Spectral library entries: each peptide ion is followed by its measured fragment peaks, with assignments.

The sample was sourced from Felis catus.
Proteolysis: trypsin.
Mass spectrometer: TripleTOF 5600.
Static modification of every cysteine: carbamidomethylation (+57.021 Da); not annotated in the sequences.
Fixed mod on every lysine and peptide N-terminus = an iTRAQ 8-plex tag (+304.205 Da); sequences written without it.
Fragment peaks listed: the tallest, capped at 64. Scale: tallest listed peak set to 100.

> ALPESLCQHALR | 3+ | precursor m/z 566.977
110.072   25 "H immonium"
133.040   9
136.079   12
139.084   9
141.092   12
143.097   7
143.108   15
145.106   9
147.110   7
153.108   9
160.100   7
175.118   35 "y1"
199.107   12 "PE-CO internal"
201.180   13
203.184   8
209.103   12 "HA internal"
219.194   11
221.191   7
227.102   16 "PE internal"
249.100   7
289.093   9
304.170   9 "y5-NH3(2+)"
305.207   13
305.219   11
314.132   13 "PES internal"
320.133   10
323.180   7
348.254   9 "a1"
359.238   23 "y3"
375.247   10
376.237   50
376.254   100 "b1"
420.241   10
426.159   9
451.305   10
461.334   13 "a2"
479.279   8 "y4-NH3"
488.320   7
489.328   64 "b2"
489.347   27
490.313   10
496.289   18
496.309   18
590.314   7
607.334   7 "y5-NH3"
610.272   8
624.346   9
624.362   15 "y5"
715.419   19 "b4"
751.554   10
784.390   27 "y6"
784.413   10
784.458   12 "b5-H2O"
785.371   9
785.411   10
802.430   7
897.459   13 "y7"
897.493   18
984.468   10
984.503   26 "y8"
984.547   7
1095.538   15 "y9-H2O"
1113.548   19 "y9"
1210.620   17 "y10"
Probability correct: 0.99

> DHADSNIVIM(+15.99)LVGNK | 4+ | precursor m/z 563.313
110.072   46 "H immonium"
136.076   31
143.100   29
143.113   16
145.105   48
147.112   22
159.092   37
161.114   16
163.104   17
201.184   67
203.185   35
205.189   33
207.118   16
219.196   43
221.193   23
223.204   23
235.123   24
305.211   62 "tag ion"
323.215   27
374.225   12
376.245   20
388.282   14
392.250   13 "a1"
399.220   15
404.271   37
418.294   23
419.223   13
420.234   65 "b1"
420.253   13
434.247   17
434.270   16
435.265   12
451.312   82 "y1"
451.334   19
472.738   34
489.348   13
515.269   33
517.354   12
548.282   16
548.314   23
557.297   13 "b2"
578.305   27
621.417   25
622.371   26 "y3"
628.335   19 "b3"
631.403   21
645.361   15
695.361   16
700.400   12
721.450   14 "y4"
743.358   14 "b4"
743.374   24
812.386   13 "b5-H2O"
830.397   16 "b5"
926.430   50 "b6-H2O"
937.471   16
944.392   14
944.427   100
944.438   44 "b6"
1030.560   19
1057.509   84 "b7"
1057.544   21
1057.563   19
1156.573   25 "b8"
Probability correct: 0.99

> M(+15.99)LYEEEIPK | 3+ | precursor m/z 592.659
102.055   6 "E immonium"
136.076   38 "Y immonium"
139.087   8
141.094   7
143.109   12
145.100   8
145.109   5
147.111   7
149.117   7
157.098   5
162.096   6
163.097   6
201.183   28
203.184   17
205.190   10
215.121   5
219.195   21
221.194   11
223.200   11
233.132   5
241.084   13
259.095   9
266.999   5
284.178   7
305.211   24 "tag ion"
355.074   6
362.229   5
388.234   7
388.249   16
388.263   11
420.237   15
451.315   76 "y1"
452.246   58 "b1"
473.342   5
501.312   6
501.338   11
537.337   9 "a2"
548.369   100 "y2"
548.376   26
550.396   5
565.329   27 "b2"
565.345   23
619.336   9
636.405   6
664.388   15
700.388   7 "a3"
728.375   16
728.398   11 "b3"
728.422   9
793.437   15 "b4-CH4SO"
857.434   18 "b4"
922.468   12
922.498   11
958.471   5
986.468   10 "b5"
986.497   13
1023.550   5
1051.513   15
1051.532   12
1051.558   11
1087.519   9
1115.504   12
1115.536   22
1115.583   5
Probability correct: 0.99

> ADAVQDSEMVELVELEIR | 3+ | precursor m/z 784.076
143.107   10
158.094   13 "y1-NH3"
175.119   32 "y1"
197.130   10
199.070   11
201.120   11 "VE-CO internal"
201.182   9
203.124   15
215.142   10
219.193   9
229.116   21 "VE internal"
243.132   14 "EL internal"
244.092   16 "QD internal"
257.102   9
288.193   16
288.208   35 "y2"
342.206   14
360.164   10
372.177   12 "ELE internal"
376.230   11
376.248   16 "b1"
417.242   17 "y3"
418.298   12
451.310   16
471.245   11 "ELVE internal"
491.271   59 "b2"
530.327   33 "y4"
551.765   11
562.301   59
562.320   61 "b3"
633.371   16
659.363   30 "y5"
659.388   32
661.374   100 "b4"
758.429   28
758.443   10 "y6"
758.458   39
789.428   19 "b5"
789.461   12
871.482   10
871.522   49 "y7"
871.551   11
904.427   11
904.452   21
904.479   13 "b6"
904.515   13
973.477   24 "b7-H2O"
973.506   9
991.487   22 "b7"
1000.541   37
1000.577   46 "y8"
1000.613   9
1092.568   10
1099.613   33
1099.686   15
1102.519   16 "b8-H2O"
1120.515   29
1120.544   48 "b8"
1120.589   19
1230.643   17
1230.706   26
1251.553   20
1251.585   11 "b9"
1479.686   9 "b11"
Probability correct: 0.99

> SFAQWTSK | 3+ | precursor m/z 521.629
110.071   16
129.100   6
130.065   56
130.081   6
132.079   11
136.074   10
139.085   8
141.097   8
143.101   13
145.102   13
147.111   8
149.115   8
153.107   7
157.099   6
159.091   100 "W immonium"
161.109   6
163.097   5
163.111   6
175.117   5
187.088   5
201.182   43
203.185   20
205.190   17
219.193   24
221.194   13
223.193   5
223.206   8
225.103   6
253.107   5
270.126   8
304.231   5
305.211   16 "tag ion"
339.110   5
362.226   10
374.228   31
374.241   19
392.244   49 "b1"
418.298   8
420.234   6
451.317   48 "y1"
452.278   6
493.305   6
511.317   18 "a2"
511.333   6
538.340   32
538.359   19 "y2"
539.289   22
539.307   54 "b2"
564.333   5
582.354   12 "a3"
609.366   5
610.346   54 "b3"
627.359   10
627.390   5
639.377   10
639.399   10 "y3"
710.406   7
710.431   6
738.407   32 "b4"
738.432   14
825.467   5 "y4"
906.413   8
907.463   5 "b5-NH3"
1043.486   9
Probability correct: 0.99